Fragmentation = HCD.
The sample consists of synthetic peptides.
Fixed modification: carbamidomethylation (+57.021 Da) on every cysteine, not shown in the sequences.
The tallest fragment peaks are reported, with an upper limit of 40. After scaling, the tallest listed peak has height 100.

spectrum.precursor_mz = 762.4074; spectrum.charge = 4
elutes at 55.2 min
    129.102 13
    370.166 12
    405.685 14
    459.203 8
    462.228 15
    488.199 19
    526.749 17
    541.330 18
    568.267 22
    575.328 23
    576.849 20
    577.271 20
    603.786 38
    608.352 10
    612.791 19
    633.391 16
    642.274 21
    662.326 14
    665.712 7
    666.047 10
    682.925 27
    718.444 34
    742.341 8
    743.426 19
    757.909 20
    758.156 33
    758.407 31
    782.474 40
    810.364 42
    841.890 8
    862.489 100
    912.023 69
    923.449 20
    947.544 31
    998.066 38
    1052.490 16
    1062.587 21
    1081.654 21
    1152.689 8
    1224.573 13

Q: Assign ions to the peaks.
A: 575.328 [y4], 743.426 [y6], 1081.654 [y9], 541.330 [y9^2], 1152.689 [y10], 576.849 [y10^2], 633.391 [y11^2], 682.925 [y12^2], 718.444 [y13^2], 782.474 [y14^2], 862.489 [y15^2], 912.023 [y16^2], 608.352 [y16^3], 947.544 [y17^2], 998.066 [y18^2], 665.712 [y18^3], 1062.587 [y19^2], 488.199 [b4], 642.274 [b6], 370.166 [b7^2], 810.364 [b8], 405.685 [b8^2], 923.449 [b9], 462.228 [b9^2], 1052.490 [b10], 526.749 [b10^2], 577.271 [b11^2], 1224.573 [b12], 612.791 [b12^2], 662.326 [b13^2], 742.341 [b14^2], 841.890 [b16^2], 568.267 [b11-H2O^2], 603.786 [b12-H2O^2], 757.909 [precursor-H2O^4], 758.156 [precursor-NH3^4], 459.203 [AVCQ internal], 666.047 [y18^3 M+1], 758.407 [precursor-NH3^4 M+1]

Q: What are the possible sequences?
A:
  KDEDPGPALETAVCQAVLAPLKPALWTR (almost certain, 99%)

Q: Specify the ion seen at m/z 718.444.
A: The ion at m/z 718.444 is y13^2, corresponding to the last 13 residues (AVLAPLKPALWTR), charge 2+.

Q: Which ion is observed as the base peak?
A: That's y15^2 at m/z 862.489, in other words the last 15 residues (CQAVLAPLKPALWTR), charge 2+.

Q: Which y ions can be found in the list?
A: y4, y6, y9, y10, y11, y12, y13, y14, y15, y16, y17, y18 and y19.

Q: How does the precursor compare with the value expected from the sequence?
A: Against the calculated m/z of 762.4062, the error is +1.6 ppm.